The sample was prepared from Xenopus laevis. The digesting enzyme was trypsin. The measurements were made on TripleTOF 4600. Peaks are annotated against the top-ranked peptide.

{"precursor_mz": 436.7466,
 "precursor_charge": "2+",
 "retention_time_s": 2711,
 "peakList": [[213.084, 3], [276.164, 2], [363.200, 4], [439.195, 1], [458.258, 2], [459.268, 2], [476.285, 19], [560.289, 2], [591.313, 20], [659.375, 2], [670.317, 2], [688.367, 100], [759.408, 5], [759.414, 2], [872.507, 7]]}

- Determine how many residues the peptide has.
  Number of residues: 8.

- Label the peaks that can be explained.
  276.164 -> y2+; 363.200 -> y3+; 476.285 -> y4+; 591.313 -> y5+; 688.367 -> y6+; 759.408 -> y7+

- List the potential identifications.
  IAPDLSTR
P(correct): 99%

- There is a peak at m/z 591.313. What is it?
  Peak m/z 591.313 -> y5+: the last 5 residues (DLSTR), charge 1+.

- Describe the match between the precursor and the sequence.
  Referenced to the computed m/z of 436.7454, the error is +2.7 ppm.

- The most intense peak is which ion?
  Identity of m/z 688.367: y6+ - the last 6 residues (PDLSTR), charge 1+.

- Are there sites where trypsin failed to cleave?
  None.